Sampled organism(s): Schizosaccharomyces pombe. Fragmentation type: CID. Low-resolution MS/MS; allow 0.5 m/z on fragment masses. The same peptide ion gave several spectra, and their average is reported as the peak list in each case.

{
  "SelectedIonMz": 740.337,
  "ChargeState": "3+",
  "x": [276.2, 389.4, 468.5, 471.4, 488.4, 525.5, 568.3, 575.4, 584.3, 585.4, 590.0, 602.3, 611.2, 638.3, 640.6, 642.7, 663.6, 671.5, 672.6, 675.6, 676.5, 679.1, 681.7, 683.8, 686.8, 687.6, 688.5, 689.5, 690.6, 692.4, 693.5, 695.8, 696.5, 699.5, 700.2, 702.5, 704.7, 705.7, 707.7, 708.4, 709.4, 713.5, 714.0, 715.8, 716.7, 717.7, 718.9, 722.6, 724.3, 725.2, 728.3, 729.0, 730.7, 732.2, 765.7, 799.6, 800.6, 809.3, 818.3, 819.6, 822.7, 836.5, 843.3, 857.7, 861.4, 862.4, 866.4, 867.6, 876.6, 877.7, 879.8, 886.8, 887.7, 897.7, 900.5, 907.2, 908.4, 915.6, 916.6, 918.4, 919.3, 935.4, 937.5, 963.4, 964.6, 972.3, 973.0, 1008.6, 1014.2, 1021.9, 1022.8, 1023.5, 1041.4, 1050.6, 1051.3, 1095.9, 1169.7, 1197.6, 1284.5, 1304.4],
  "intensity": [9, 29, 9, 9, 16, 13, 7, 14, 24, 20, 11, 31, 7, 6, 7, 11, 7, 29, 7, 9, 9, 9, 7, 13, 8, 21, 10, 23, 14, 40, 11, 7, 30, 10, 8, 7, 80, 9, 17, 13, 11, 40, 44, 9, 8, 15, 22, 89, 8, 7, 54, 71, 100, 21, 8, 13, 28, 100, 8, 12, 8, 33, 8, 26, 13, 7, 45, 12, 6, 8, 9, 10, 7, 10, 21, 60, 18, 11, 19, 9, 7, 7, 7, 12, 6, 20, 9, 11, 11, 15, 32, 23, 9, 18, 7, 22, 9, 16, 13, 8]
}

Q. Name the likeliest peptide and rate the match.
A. ASDNTIEM(+15.99)YQDVM(+15.99)NSVLTR
Confidence in the match: confident, 99%
Competing matches: none close

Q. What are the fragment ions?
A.
y2 276.2
y3 389.4
y8++ 468.5
y4-NH3 or b5-H2O 471.4
y4 488.4
y5 575.4
b6-H2O 584.3
y10++ 590.0
b6 602.3
y11++ or y6-H2O 671.5
y6 689.5
b12++ 692.4
y13++ 809.3
y7 836.5
b8-NH3 861.4
b8-NH3 isotope 862.4
b15++ or y14++ 866.4
b16-H2O++ 907.2
y8 935.4
b18-H2O++ 1014.2
b9 1041.4
y9 1050.6
b10 1169.7
b11 1284.5

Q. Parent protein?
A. Probable NAD-specific glutamate dehydrogenase (gdh2, Q9USN5), residues 283 to 301.